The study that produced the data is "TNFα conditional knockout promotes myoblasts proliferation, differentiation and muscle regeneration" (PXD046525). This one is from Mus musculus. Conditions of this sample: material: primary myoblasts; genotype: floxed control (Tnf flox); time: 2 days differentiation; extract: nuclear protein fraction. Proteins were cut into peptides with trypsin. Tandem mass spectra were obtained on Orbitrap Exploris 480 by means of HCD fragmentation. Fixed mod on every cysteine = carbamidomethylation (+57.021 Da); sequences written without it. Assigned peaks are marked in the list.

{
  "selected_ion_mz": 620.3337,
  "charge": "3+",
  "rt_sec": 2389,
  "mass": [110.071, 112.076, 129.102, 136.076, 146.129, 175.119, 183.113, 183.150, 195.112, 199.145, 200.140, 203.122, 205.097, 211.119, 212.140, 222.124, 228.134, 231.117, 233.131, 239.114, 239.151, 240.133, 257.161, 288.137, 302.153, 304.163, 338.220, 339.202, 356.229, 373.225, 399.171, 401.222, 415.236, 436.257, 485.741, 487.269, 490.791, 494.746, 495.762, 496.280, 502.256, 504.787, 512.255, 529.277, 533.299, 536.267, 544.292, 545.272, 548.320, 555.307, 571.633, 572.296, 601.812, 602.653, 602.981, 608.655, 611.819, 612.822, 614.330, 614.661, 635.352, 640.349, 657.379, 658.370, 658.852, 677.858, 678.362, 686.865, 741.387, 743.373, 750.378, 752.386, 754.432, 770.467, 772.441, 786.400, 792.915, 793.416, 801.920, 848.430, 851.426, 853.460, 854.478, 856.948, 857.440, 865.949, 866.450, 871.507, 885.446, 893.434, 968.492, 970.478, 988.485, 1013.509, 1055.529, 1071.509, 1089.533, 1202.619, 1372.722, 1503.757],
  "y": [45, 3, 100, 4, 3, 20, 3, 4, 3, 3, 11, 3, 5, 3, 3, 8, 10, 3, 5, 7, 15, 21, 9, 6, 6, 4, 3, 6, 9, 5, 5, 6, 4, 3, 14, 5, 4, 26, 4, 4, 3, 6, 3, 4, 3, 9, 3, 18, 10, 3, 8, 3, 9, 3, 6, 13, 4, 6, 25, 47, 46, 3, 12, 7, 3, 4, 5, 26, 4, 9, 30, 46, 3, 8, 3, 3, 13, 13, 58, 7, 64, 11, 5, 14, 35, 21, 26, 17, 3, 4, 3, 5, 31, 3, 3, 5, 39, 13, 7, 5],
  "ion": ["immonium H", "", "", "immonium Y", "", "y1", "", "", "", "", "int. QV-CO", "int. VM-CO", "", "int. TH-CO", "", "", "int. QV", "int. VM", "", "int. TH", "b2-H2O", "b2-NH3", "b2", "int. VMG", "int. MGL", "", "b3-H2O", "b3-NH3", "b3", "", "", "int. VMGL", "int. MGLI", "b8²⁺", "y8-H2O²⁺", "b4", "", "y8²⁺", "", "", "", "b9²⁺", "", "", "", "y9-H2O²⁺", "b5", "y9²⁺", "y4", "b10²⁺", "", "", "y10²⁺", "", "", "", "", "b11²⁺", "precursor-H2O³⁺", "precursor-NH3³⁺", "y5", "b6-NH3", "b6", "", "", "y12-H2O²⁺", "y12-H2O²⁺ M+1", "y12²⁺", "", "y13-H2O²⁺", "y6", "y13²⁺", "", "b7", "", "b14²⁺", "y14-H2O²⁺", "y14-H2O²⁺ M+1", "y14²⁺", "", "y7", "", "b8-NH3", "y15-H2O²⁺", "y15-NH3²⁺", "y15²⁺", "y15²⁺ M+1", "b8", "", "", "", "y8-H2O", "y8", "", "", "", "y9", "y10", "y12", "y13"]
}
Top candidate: KQVMGLITHTDSPYIR (prob. 99%)
Modifications: none
Source protein: Pre-mRNA-splicing factor 38B (Prpf38b, Q80SY5)
Location: 144-159
Protein's organism: Mus musculus
Neutral mass: 1857.979 Da